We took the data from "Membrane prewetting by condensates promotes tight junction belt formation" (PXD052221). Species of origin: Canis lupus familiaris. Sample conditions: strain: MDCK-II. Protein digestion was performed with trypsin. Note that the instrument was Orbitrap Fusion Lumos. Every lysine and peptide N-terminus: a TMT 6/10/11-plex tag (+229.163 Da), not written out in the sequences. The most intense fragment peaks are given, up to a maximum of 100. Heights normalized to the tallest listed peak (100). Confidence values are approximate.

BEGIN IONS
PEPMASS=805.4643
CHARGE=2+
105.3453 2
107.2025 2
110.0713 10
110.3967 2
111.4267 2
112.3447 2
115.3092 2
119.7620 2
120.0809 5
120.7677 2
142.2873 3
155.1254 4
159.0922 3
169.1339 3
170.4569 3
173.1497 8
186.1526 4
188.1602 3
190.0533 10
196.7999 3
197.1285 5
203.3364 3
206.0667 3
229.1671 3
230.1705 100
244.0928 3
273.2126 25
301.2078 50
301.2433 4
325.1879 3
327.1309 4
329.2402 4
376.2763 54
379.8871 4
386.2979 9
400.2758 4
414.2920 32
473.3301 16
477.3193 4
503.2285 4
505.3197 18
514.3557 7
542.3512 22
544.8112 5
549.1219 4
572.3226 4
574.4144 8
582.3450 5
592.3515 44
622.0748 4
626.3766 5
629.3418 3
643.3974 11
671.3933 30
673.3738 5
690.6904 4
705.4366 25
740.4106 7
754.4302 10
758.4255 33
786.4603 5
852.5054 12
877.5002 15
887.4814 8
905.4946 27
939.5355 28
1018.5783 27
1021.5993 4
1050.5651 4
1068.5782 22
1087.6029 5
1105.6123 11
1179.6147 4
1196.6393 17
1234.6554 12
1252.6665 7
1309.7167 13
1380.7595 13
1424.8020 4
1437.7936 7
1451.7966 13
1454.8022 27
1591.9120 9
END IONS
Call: ALQESFLSEK (99%)
PTMs: only the fixed ones
Theoretical neutral mass: 1608.9129 Da
Precursor error: +0.7 ppm
Bonds covered: 9 of 9
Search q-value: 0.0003
Protein: Plectin (PLEC, A0A8I3N0L9)
Protein's organism: Canis lupus
Ions assigned: [(230.1705, "whole tag"), (376.2763, "y1"), (301.2078, "b1"), (592.3515, "y3"), (758.4255, "b5"), (414.2920, "b2"), (671.3933, "b4"), (939.5355, "y6"), (905.4946, "b6"), (1018.5783, "b7"), (273.2126, "a1"), (705.4366, "y4"), (1068.5782, "y7"), (542.3512, "b3"), (505.3197, "y2"), (1196.6393, "y8"), (877.5002, "a6"), (1309.7167, "y9"), (852.5054, "y5"), (1234.6554, "b9"), (1105.6123, "b8"), (643.3974, "a4"), (386.2979, "a2"), (887.4814, "b6-H2O"), (740.4106, "b5-H2O"), (514.3557, "a3"), (1087.6029, "b8-H2O"), (120.0809, "imm. F"), (1179.6147, "y8-NH3"), (1050.5651, "y7-H2O")]